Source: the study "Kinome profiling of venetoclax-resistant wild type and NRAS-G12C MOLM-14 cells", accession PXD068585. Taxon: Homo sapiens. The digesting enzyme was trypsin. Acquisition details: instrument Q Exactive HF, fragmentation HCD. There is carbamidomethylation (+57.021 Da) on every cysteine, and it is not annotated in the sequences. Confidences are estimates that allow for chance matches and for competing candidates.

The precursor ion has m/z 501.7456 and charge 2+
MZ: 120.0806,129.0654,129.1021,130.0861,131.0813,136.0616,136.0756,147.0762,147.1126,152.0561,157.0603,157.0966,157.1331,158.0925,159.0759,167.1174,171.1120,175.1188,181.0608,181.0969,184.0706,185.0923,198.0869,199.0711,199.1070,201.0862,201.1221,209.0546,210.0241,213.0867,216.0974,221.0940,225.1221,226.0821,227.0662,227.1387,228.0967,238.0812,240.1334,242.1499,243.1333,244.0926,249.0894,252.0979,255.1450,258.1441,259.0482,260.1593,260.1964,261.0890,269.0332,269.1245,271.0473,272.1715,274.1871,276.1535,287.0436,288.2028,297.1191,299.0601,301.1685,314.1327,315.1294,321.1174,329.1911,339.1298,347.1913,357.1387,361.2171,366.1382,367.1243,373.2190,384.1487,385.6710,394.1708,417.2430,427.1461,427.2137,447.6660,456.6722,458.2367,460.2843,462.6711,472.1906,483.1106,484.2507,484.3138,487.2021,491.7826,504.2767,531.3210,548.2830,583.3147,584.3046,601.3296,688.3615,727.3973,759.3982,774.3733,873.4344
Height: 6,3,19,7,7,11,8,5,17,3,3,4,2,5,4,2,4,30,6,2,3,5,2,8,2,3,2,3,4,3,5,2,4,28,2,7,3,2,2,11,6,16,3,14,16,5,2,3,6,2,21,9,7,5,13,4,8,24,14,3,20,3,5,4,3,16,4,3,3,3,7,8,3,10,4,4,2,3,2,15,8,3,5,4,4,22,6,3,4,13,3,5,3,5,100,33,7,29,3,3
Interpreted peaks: y1 +R = 175.12; y2 +L = 288.20; y3 +E = 417.24; y4 +S = 504.28; y5 +P = 601.33; y5++ = 301.17; y6 +S = 688.36; y7 +A = 759.40; y8 +N = 873.43; b2 +EN = 244.09; b3 +A = 315.13; y1-NH3 = 158.09; y5-H2O = 583.31; y5-NH3 = 584.30; b2-H2O = 226.08; b2-NH3 = 227.07; b3-H2O = 297.12; b4-H2O = 384.15; a2 = 216.10; int. AS-CO = 131.08; int. SP-CO = 157.10; int. AS = 159.08; int. SP = 185.09; int. EL-H2O = 225.12; int. EL = 243.13; int. PSE = 314.13
Candidate peptides:
* ENASPSELR (confidence 99%)
Modifications: none | Molecular formula: C40H67N13O17 | Calculated monoisotopic mass: 1001.4778 Da | Error: -1.1 ppm | Cleavages seen: 8 of 8 | Protein: Proto-oncogene tyrosine-protein kinase receptor Ret (RET, P07949) | Position in protein: 762-770 | Species: Homo sapiens | Observed mass: 1001.477 Da